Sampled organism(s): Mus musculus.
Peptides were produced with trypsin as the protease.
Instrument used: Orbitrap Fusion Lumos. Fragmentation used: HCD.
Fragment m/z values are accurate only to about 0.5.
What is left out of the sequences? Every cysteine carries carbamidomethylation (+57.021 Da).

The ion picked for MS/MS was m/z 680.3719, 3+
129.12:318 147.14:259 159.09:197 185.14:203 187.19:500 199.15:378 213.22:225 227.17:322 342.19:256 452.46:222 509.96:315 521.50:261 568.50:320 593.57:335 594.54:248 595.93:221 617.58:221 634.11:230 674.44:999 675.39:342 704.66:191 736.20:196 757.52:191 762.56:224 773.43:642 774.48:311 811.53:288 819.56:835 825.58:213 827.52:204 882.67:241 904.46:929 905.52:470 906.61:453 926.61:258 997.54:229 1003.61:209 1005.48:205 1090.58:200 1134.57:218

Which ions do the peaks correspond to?
147.14: y1, 617.58: y6, 674.44: y7, 773.43: y8, 904.46: y9, 1003.61: y10, 1090.58: y11, 568.50: b11 2+, 634.11: b12 2+, 825.58: b16 2+, 509.96: b10-H2O 2+, 129.12: y1-H2O or b2 2+, 675.39: y7 iso1, 774.48: y8 iso1, 905.52: y9 iso1

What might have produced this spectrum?
QKQPEIGPASVMVGNLVSGK
Confidence: 0.99
Alternative assignments: -